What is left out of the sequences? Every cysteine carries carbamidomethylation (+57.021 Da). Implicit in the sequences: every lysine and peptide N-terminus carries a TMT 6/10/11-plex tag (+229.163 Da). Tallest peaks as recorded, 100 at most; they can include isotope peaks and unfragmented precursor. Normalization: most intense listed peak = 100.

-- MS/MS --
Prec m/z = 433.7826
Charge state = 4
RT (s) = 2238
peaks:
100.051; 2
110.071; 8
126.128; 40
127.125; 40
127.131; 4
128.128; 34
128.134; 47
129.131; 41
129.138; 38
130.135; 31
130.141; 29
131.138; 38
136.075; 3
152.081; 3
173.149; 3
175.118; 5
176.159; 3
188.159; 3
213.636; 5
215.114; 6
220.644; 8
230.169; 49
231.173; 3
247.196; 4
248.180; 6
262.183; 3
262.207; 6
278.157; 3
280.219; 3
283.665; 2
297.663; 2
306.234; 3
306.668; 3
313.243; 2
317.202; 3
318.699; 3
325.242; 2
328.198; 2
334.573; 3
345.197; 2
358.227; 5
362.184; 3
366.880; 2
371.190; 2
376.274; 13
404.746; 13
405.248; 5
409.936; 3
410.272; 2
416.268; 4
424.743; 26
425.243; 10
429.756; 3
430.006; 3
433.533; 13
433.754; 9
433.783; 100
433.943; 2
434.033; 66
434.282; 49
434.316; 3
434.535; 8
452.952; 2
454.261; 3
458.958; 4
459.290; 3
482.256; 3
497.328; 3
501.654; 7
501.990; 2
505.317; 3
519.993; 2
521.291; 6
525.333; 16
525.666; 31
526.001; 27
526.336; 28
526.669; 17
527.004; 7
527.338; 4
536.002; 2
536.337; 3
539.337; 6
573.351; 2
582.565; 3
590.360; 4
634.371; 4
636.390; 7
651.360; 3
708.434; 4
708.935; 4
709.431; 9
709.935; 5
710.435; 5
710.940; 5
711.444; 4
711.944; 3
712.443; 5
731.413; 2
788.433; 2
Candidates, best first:
#1 KKGPEEK (90%)
PTMs: only the fixed ones; Molecular formula: C67[13C]16H142N14[15N]4O20; Calculated monoisotopic mass: 1731.1066 Da; Intensity explained: 60%; Protein match: PC4 and SFRS1-interacting protein (Psip1, Q99JF8); Residues: 218-224; Neutral mass: 1731.101 Da; Residues the ladder does not order: P4-E5
Marked peaks:
376.274  y1
505.317  y2
731.413  y4
788.433  y5
573.351  y6(2+)
334.573  b3(3+)
409.936  b5(3+)
452.952  b6(3+)
433.783  precursor(4+)
230.169  whole tag
126.128  reporter
127.125  reporter
127.131  reporter
128.128  reporter
128.134  reporter
129.131  reporter
129.138  reporter
130.135  reporter
130.141  reporter
131.138  reporter
231.173  whole tag M+1
410.272  b5(3+) M+1
434.033  precursor(4+) M+1
434.282  precursor(4+) M+2
434.535  precursor(4+) M+3

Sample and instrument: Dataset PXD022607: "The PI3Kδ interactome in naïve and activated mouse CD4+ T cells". Source species: Mus musculus. Proteins were digested with trypsin. MS2 spectra: HCD, acquired on Q Exactive Plus.